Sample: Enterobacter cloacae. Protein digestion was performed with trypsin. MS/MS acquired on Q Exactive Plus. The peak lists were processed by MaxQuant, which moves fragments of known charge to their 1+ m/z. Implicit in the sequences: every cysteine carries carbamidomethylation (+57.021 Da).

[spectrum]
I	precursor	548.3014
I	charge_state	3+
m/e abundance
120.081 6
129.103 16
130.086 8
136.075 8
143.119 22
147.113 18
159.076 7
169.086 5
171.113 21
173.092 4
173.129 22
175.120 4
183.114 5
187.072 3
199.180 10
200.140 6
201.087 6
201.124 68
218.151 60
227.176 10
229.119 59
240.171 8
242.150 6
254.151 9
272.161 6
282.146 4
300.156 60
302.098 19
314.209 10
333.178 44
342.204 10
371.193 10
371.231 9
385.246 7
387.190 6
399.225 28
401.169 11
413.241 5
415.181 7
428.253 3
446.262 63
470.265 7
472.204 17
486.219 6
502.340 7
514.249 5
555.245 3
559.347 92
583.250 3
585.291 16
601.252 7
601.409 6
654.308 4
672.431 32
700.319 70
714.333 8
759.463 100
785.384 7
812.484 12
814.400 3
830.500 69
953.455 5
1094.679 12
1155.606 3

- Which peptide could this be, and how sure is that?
  VEAVADDLASLILDAK 0.99

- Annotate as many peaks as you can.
  147.113 is y1; 218.151 is y2; 333.178 is y3; 446.262 is y4; 559.347 is y5; 672.431 is y6; 759.463 is y7; 830.500 is y8; 229.119 is b2; 300.156 is b3; 399.225 is b4; 470.265 is b5; 585.291 is b6; 700.319 is b7; 129.103 is y1-H2O; 130.086 is y1-NH3; 200.140 is y2-H2O; 428.253 is y4-H2O; 371.231 is y7-H2O^2; 812.484 is y8-H2O; 282.146 is b3-H2O; 953.455 is b10-H2O; 201.124 is a2; 272.161 is a3; 143.119 is internal-AV-CO; 159.076 is internal-AS; 171.113 is internal-AV; 173.092 is internal-EA-CO; 187.072 is internal-AD; 199.180 is internal-LI-CO; 201.087 is internal-EA; 227.176 is internal-LI; 242.150 is internal-AVA; 302.098 is internal-ADD; 314.209 is internal-SLI; 342.204 is internal-ILD; 371.193 is internal-EAVA; 385.246 is internal-LASL; 387.190 is internal-DLAS; 401.169 is internal-VADD; 413.241 is internal-ILDA; 415.181 is internal-ADDL